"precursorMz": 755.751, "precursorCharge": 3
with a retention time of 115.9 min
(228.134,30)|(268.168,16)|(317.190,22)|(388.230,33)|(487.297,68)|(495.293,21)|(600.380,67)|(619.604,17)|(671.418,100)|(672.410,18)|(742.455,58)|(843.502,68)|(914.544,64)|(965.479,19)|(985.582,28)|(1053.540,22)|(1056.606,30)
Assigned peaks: 228.134 is b2+ | 317.190 is y3+ | 388.230 is y4+ | 487.297 is y5+ | 495.293 is b5+ | 600.380 is y6+ | 671.418 is y7+ | 742.455 is y8+ | 843.502 is y9+ | 914.544 is y10+ | 985.582 is y11+ | 1056.606 is y12+
Suggested sequence: LNPGLTAQQQSAAAATAALVAAAR
Confidence in the match: 99%
PTMs: none | Cleavages seen: 12 of 23 | Source protein: Uncharacterized protein (CHLRE_09g387949v5, A8J135) | Species: Chlamydomonas reinhardtii | Observed mass: 2264.231 Da

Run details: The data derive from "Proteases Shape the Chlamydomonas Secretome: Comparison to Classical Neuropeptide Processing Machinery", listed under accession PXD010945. Sample organism: Chlamydomonas reinhardtii. Experimental condition: material: soluble secretome of mating gametes; extract: SDS-PAGE gel slice, tryptic digest. Protein digestion was performed with trypsin. The measurements were made on Orbitrap Fusion.